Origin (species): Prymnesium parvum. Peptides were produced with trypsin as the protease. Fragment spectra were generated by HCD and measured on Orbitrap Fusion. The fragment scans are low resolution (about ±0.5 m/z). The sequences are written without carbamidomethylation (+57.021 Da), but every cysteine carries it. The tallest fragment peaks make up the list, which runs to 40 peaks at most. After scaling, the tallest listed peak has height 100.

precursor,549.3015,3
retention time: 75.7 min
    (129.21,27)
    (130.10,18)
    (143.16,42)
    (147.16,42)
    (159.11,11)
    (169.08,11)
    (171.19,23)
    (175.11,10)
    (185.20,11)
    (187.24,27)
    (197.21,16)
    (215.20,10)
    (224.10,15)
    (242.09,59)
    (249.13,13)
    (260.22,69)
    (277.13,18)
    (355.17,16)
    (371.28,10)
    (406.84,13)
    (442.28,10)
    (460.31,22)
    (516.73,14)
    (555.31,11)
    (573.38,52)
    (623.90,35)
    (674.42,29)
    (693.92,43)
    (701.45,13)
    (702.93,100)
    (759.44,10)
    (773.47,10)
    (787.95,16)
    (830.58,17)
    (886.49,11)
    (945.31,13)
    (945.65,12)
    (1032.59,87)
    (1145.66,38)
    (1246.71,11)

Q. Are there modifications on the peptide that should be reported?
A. Modifications to report: none.

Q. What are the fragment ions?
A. 129.21 (b(2) or y(1)-H2O), 147.16 (y(1)), 224.10 (b(3)-H2O), 242.09 (b(3)), 260.22 (y(2)), 371.28 (y(3)-H2O), 442.28 (y(4)-H2O), 460.31 (y(4)), 516.73 (y(9)^2), 555.31 (y(5)-H2O), 573.38 (y(5)), 623.90 (y(11)^2), 674.42 (y(12)^2), 693.92 (b(14)^2), 701.45 (y(6) or b(8)), 702.93 (y(13)^2), 759.44 (y(14)^2), 787.95 (y(15)^2), 830.58 (y(7)), 945.65 (y(8) or b(10)), 1032.59 (y(9)), 1145.66 (y(10)), 1246.71 (y(11))

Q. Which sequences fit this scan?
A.
- AGLGTTLSDEKLAELK (prob. 0.99)

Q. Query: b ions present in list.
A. b3 and b14.